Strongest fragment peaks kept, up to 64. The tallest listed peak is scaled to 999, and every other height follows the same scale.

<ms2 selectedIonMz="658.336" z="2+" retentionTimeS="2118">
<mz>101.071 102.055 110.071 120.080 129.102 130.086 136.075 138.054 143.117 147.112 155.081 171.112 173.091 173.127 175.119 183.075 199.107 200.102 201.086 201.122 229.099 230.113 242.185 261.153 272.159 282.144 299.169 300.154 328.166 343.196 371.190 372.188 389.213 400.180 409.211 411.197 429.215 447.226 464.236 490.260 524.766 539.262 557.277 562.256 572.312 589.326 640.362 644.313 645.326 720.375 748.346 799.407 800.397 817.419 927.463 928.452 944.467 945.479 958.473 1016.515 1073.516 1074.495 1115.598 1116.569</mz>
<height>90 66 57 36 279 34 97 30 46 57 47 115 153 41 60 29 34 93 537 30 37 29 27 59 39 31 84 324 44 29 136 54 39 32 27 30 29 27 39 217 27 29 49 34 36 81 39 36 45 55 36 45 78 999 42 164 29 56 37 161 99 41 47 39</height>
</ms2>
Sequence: AEVAQPMVTQNK (0.99)
PTMs: none
Molecular formula: C55H94N16O19S
Theoretical neutral mass: 1314.6602 Da
Matched intensity: 81%
Bond coverage: 10 of 11
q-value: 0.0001
Source protein: Lipoprotein (VC_0973, Q9KTC9)
Location: 232-243
Protein's organism: Vibrio cholerae
Neutral mass: 1314.657 Da
Residues whose order the peaks leave open: A1-E2
Ion assignments:
mz,ion
101.071,Imm-Q
102.055,Imm-E
129.102,y1-H2O
130.086,y1-NH3
143.117,int VA-CO
147.112,y1
171.112,int VA
173.091,a2
173.127,int VT-CO
183.075,b2-H2O
200.102,int AQ
201.086,b2
201.122,int VT
229.099,int PM
230.113,int TQ
261.153,y2
272.159,a3
282.144,b3-H2O
299.169,int VAQ
300.154,b3
328.166,int PMV
343.196,a4
371.190,b4
372.188,y3-NH3
389.213,y3
409.211,y7 2+
429.215,int PMVT
464.236,y8-H2O 2+
490.260,y4
589.326,y5
720.375,y6
799.407,y7-H2O
800.397,y7-NH3
817.419,y7
927.463,b9
928.452,y8-NH3
945.479,y8
1016.515,y9
1115.598,y10

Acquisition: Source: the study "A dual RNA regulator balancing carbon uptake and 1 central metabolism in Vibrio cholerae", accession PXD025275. Sample: Vibrio cholerae O1 biovar El Tor str. N16961. The sample: material: cell lysate immunoprecipitate; genotype: wild type with SPA-tagged vcdP over-expression plasmid; treatment: anti-FLAG pull-down; medium: LB; time: mid-log phase. Peptides were generated by digestion with trypsin. Which instrument and fragmentation? Q Exactive Plus and HCD.